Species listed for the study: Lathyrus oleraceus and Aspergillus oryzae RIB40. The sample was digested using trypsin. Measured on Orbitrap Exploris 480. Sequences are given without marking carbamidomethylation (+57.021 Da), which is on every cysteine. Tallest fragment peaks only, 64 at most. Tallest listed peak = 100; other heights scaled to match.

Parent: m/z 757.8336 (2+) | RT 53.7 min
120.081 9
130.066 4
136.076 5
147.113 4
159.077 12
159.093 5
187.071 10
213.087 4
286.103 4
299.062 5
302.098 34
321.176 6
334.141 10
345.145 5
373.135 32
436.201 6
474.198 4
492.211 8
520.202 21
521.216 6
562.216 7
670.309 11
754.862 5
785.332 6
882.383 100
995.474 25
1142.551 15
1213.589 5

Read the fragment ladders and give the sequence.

The precursor at m/z 757.8336, charge 2+, has a neutral mass of 1513.653 Da.

In the y series, reading runs from the C-terminus and begins at water plus a proton (19.018):
y1 147.113: +128.095 = K
y3 321.176: +174.063 = maybe S + S
y4 436.201: +115.025 = D
y6 670.309: +234.108 = perhaps A + Y, or F + S, or H + P (order unknown)
y7 785.332: +115.023 = D
y8 882.383: +97.051 = P
y9 995.474: +113.091 = L/I
y10 1142.551: +147.077 = F
y11 1213.589: +71.038 = A
Intact peptide (MH+) less the final y ion: 301.07 = a gap, not read here

With a proton (1.007) as the starting point, the b ladder from the N-terminus reads:
b ion 187.071: +186.064 = perhaps W, or A + D, or E + G (order unknown)
b ion 302.098: +115.027 = D
b ion 373.135: +71.037 = A
b ion 520.202: +147.067 = F

The steps fix <gap 186.064>DAFLPD<gap 234.108>D<gap 174.063>K, where a mass stands for residues that they leave open. I and L are not distinguished.

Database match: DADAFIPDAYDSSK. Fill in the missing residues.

186.064 = DA (calculated 186.064)
234.108 = AY (calculated 234.100)
174.063 = SS (calculated 174.064)
Calculated mass 1513.657 Da; observed 1513.653 Da.

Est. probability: 99%
Peaks accounted for: F immonium (120.081), Y immonium (136.076), y1 (147.113), a2 (159.077), b2 (187.071), int(PD) (213.087), b3 (302.098), y3 (321.176), int(DAF) (334.141), b4 (373.135), y4 (436.201), a5 (492.211), b5 (520.202), int(PDAYD) (562.216), y6 (670.309), y7 (785.332), y8 (882.383), y9 (995.474), y10 (1142.551), y11 (1213.589)